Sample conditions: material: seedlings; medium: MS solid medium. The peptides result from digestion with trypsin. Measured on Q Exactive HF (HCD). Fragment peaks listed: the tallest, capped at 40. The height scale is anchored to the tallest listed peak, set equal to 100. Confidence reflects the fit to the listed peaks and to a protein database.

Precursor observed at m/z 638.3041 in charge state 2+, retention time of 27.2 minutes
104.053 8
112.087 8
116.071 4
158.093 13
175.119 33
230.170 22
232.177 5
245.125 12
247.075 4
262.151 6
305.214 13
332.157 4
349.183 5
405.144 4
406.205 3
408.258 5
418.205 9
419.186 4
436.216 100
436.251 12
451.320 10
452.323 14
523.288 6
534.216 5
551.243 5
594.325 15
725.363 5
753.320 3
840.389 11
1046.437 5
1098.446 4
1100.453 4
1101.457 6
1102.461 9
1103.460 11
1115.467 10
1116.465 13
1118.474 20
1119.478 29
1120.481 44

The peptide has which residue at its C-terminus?
Arginine, R.

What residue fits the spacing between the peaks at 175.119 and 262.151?
The residue matching the gap of 87.032 is serine (S), residue mass 87.032.

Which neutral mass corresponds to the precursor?
Take the m/z, subtract 1.00728, multiply what remains by 2, and you get 1274.594 Da.

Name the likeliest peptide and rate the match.
[TMTpro]-MSAMDSSSR
Chance of being right: 99%
Could also be: none close

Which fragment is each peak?
104.053 imm. M | 112.087 imm. R-NH3 | 158.093 y1-NH3 | 175.119 y1 | 245.125 y2-NH3 | 247.075 internal MD | 262.151 y2 | 305.214 intact tag | 332.157 y3-NH3 | 349.183 y3 | 405.144 internal SAMD | 408.258 a1 | 418.205 y4-H2O | 419.186 y4-NH3 | 436.216 y4 | 436.251 b1 | 523.288 b2 | 534.216 y5-NH3 | 551.243 y5 | 594.325 b3 | 725.363 b4 | 753.320 y7 | 840.389 b5

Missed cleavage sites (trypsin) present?
No missed sites.